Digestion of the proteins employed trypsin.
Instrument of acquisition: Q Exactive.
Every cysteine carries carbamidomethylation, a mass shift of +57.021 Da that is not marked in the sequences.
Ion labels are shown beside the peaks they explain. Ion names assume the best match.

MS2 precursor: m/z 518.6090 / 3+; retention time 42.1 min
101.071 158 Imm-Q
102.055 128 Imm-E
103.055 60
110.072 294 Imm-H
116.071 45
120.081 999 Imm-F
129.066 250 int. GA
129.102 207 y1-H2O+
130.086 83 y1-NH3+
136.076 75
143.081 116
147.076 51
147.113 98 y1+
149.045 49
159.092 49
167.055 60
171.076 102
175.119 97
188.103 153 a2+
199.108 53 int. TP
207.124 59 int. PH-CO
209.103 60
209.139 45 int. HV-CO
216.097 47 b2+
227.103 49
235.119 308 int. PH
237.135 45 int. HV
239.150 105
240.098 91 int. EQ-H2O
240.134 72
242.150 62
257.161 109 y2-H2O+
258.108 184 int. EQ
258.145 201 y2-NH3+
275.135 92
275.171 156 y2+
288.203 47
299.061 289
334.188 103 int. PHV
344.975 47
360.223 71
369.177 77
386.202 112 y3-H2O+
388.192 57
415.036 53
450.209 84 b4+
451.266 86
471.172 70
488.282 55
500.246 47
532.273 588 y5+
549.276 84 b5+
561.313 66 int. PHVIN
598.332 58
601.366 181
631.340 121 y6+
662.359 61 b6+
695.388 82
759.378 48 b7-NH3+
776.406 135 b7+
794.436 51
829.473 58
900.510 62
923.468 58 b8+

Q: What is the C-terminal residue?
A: K, that is, lysine.

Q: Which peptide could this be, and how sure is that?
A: NTPHVINFVGAEQK, 0.99

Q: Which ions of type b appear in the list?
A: b2, b4, b5, b6, b7 and b8.

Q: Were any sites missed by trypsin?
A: No, none.